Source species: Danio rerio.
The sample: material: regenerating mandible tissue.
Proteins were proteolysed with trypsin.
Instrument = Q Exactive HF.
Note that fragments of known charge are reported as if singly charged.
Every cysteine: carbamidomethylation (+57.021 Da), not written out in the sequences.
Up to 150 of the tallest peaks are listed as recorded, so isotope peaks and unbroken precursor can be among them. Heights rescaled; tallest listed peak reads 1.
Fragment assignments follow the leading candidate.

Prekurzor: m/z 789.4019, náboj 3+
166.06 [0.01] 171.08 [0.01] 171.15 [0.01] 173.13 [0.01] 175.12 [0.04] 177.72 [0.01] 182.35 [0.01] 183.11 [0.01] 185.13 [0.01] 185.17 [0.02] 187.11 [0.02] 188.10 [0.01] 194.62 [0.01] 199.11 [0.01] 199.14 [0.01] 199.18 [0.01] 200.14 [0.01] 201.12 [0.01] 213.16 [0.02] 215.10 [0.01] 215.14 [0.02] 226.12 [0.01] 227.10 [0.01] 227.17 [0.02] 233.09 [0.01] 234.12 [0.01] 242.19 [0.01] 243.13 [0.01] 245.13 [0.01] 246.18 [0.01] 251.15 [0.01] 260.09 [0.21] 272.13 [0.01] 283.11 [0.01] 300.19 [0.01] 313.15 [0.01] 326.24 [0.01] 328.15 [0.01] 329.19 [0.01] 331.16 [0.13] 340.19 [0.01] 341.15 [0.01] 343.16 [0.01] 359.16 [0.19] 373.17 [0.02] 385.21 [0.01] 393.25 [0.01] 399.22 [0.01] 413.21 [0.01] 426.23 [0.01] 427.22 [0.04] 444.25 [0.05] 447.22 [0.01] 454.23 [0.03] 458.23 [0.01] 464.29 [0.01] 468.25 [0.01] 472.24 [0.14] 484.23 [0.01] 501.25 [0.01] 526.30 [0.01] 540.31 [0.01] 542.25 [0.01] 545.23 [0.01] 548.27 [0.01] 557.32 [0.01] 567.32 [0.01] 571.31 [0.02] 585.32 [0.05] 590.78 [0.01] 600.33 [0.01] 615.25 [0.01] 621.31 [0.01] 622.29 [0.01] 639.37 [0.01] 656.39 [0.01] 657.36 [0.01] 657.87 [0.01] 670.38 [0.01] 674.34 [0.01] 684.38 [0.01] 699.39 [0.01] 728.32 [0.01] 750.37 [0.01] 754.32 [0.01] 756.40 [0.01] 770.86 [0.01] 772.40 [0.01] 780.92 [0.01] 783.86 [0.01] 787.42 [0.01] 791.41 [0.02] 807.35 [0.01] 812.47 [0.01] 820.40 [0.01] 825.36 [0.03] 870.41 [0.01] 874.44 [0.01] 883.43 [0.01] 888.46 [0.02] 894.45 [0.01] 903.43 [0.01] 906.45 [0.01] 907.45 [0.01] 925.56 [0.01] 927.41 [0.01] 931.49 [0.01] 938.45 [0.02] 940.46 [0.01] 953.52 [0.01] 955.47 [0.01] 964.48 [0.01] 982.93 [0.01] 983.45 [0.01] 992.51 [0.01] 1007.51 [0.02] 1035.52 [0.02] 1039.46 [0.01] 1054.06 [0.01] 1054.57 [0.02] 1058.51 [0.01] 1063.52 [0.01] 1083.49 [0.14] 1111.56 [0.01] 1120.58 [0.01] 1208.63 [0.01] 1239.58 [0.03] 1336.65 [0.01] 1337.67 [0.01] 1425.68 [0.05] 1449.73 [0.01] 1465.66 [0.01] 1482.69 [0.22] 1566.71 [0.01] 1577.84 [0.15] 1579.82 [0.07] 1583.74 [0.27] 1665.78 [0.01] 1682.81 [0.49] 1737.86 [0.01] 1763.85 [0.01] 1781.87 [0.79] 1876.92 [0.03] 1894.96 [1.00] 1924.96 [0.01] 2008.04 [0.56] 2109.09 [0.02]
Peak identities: 175.12 y1, 622.29 y5, 1083.49 y10, 542.25 y10^2, 1239.58 y11, 1425.68 y12, 1482.69 y13, 1583.74 y14, 1682.81 y15, 1781.87 y16, 1894.96 y17, 2008.04 y18, 1054.06 y19^2, 260.09 b3, 359.16 b4, 472.24 b5, 585.32 b6, 684.38 b7, 825.36 y7-NH3, 1465.66 y13-NH3, 1566.71 y14-NH3, 783.86 y14-NH3^2, 1665.78 y15-NH3, 1763.85 y16-H2O, 341.15 b4-H2O, 454.23 b5-H2O, 567.32 b6-H2O, 331.16 a4, 444.25 a5, 656.39 a7, 171.15 internal VV-CO, 173.13 internal VT-CO, 183.11 internal VT-H2O, 185.17 internal VI-CO, 187.11 internal DV-CO, 199.14 internal VV, 199.18 internal II-CO, 201.12 internal VT, 213.16 internal VI, 215.10 internal DV, 227.17 internal II, 272.13 internal GDV, 300.19 internal VVT, 326.24 internal VII, 385.21 internal GDVI, 501.25 internal TGWR
Peptide candidates:
1. SGDVIIVVTGWRPGSGYTNTMR (near certain, 99%)
Mods: none
Molecular formula: C103H164N30O32S
Theoretical neutral mass: 2365.1849 Da
Precursor mass error: -0.4 ppm
Explained intensity: 82%
Bonds covered: 12 of 21
From protein: Pyruvate kinase (pkmb, A0A8M2BA79)
Residues: 560-581
Precursor neutral mass: 2365.184 Da